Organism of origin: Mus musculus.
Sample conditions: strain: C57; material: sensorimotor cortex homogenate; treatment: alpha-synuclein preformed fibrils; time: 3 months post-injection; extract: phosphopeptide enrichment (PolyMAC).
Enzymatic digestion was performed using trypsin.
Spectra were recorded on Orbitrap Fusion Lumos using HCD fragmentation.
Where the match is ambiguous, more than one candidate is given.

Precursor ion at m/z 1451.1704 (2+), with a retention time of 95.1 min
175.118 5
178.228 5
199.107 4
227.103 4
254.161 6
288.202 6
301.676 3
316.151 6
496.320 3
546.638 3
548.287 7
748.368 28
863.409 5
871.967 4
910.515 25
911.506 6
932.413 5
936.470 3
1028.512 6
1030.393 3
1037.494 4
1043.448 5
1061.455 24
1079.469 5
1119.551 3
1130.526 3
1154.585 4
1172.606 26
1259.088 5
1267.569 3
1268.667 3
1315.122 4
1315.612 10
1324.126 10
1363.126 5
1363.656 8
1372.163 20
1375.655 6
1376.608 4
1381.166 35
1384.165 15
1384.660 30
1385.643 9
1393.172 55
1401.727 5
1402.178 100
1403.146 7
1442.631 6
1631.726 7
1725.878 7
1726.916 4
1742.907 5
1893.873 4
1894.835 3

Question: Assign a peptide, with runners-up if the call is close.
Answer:
  RPLFLAPDFDRWLDES(+79.97)DAEMELR [99%]

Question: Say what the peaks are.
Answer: 175.12 is y1 | 254.16 is b2 | 288.20 is y2 | 548.29 is y4 | 748.37 is y6 | 863.41 is y7 | 871.97 is b14^2 | 910.52 is b8 | 932.41 is y8-H3PO4 | 936.47 is b15^2 | 1028.51 is b17-H3PO4^2 | 1030.39 is y8 | 1061.46 is y9-H3PO4 | 1154.59 is b10-H2O | 1172.61 is b10 | 1315.12 is b22-H3PO4^2 | 1324.13 is y22-H3PO4^2 | 1402.18 is p-H3PO4^2 | 1442.63 is p-NH3^2 | 1631.73 is y13-H3PO4 | 1725.88 is b14-NH3 | 1742.91 is b14 | 1893.87 is y15-H3PO4

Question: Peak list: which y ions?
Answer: y1, y2, y4, y6, y7 and y8.